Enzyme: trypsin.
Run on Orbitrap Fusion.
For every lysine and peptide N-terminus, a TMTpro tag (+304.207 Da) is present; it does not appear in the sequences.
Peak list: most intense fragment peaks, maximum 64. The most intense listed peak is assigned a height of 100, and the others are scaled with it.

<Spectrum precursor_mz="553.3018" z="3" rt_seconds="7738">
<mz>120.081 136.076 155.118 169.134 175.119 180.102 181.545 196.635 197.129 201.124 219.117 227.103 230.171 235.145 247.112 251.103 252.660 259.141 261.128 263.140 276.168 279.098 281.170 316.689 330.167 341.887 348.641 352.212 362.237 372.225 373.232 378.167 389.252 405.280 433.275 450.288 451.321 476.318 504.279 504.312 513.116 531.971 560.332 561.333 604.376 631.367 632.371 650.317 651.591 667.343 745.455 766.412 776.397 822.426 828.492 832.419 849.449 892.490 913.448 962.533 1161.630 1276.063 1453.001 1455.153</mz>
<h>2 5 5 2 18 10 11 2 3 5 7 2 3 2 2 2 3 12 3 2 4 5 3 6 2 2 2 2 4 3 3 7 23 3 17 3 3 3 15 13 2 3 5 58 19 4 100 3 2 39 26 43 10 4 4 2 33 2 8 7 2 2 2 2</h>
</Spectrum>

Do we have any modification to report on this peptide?
Yes; oxidation on M7.

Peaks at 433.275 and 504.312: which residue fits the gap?
Gap 71.037: alanine (A), residue mass 71.037.

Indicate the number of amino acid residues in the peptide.
The peptide is 13 residues long.

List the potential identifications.
* GAAGALM[Oxidation]VYDITR (confidence 99%)

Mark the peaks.
ion	m/z
imm Y	136.076
y1	175.119
int. M[Oxidation]V-CO	219.117
int. VY-CO	235.145
int. M[Oxidation]V	247.112
int. YD-CO	251.103
y2-NH3	259.141
int. LM[Oxidation]	261.128
int. VY	263.140
y2	276.168
int. YD	279.098
int. DIT	330.167
b1	362.237
y3-NH3	372.225
int. VYD	378.167
y3	389.252
a2	405.280
b2	433.275
a3	476.318
y4	504.279
b3	504.312
precursor-CH4SO+++	531.971
b4	561.333
a5	604.376
b5	632.371
y5-NH3	650.317
y5	667.343
b6	745.455
y6	766.412
b7-CH4SO	828.492
y7-CH4SO	849.449
b7	892.490
y7	913.448
y8-CH4SO	962.533
y11-CH4SO	1161.630